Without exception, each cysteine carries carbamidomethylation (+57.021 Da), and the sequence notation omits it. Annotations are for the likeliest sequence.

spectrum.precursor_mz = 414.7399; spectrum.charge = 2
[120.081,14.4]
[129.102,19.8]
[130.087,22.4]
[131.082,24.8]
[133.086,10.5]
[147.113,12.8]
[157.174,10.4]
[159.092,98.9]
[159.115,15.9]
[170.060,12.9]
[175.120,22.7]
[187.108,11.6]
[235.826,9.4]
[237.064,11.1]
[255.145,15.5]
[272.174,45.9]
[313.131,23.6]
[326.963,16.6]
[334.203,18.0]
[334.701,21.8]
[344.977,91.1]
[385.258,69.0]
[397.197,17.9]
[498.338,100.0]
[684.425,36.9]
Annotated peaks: 175.120 (y1), 272.174 (y2), 385.258 (y3), 498.338 (y4), 684.425 (y5), 255.145 (y2-NH3), 334.203 (y5-NH3++), 313.131 (b3-H2O), 159.092 (immonium W)
Call: GSWLLPR, probability 99%
PTMs: none
Elemental formula: C39H61N11O9
Precursor mass error: -0.2 ppm
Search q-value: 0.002
Protein: DNA, SC005 (AO090005000347, Q2USP5)
Position in protein: 408-414
Taxon: Aspergillus oryzae
Observed mass: 827.465 Da
Peptide ends: one end was not made by the enzyme

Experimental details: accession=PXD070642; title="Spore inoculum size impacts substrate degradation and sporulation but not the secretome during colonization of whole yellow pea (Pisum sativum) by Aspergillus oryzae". Species in the dataset: Lathyrus oleraceus and Aspergillus oryzae RIB40. Experimental condition: material: aqueous extract of colonized pea; time: 7 days; medium: whole yellow pea (solid-state fermentation). The protease here was trypsin. The measurements were made on Orbitrap Exploris 480.